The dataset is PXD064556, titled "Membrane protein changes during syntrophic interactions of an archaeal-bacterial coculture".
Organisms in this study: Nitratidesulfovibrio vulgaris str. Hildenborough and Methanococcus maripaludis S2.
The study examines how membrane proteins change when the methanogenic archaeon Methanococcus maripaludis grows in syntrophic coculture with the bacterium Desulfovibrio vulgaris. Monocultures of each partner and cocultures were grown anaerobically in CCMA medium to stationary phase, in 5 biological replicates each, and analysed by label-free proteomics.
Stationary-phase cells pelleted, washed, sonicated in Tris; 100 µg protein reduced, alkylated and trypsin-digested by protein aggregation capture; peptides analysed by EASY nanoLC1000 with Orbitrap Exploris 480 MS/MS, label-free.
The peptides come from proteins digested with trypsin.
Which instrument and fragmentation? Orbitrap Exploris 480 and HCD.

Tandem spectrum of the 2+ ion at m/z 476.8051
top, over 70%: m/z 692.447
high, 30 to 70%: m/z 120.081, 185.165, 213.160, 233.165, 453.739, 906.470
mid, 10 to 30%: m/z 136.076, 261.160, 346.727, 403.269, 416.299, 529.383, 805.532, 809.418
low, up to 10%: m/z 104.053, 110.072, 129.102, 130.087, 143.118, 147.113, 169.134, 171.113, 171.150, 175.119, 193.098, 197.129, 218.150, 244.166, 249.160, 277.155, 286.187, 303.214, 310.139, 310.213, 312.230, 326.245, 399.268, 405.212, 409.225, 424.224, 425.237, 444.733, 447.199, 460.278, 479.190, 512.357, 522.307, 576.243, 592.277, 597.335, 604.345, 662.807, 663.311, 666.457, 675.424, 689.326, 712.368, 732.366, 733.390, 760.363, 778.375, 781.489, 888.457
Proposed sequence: FLYLLKR
Posterior probability: 99%
PTMs: none
Molecular formula: C48H77N11O9
Theoretical neutral mass: 951.5906 Da
Explained intensity: 56%
Cleavages seen: 6 of 6
Source protein: Flagella accessory protein I (flaI, Q6LWN4)
Protein positions: 154-160
Taxon: Methanococcus maripaludis
Measured neutral mass: 951.596 Da
Order not shown by the fragments: none
Fragment matches: imm(F) at 120.081 | imm(Y) at 136.076 | y1 at 175.119 | a2 at 233.165 | int LY-CO at 249.160 | b2 at 261.160 | int LY at 277.155 | y2-NH3 at 286.187 | y2 at 303.214 | y5++ at 346.727 | y6++ at 403.269 | y3 at 416.299 | b3 at 424.224 | y4-NH3 at 512.357 | y4 at 529.383 | y5-NH3 at 675.424 | y5 at 692.447 | y6 at 805.532
Probably mixed in: LVLVVPPDHELAK, 3+, precursor 477.29. Ions: y1 at 147.113 | b2 at 213.160 | y2 at 218.150 | b3 at 326.245 | y4 at 460.278 | y5 at 597.335 | y6 at 712.368 | y7 at 809.418 | y8 at 906.470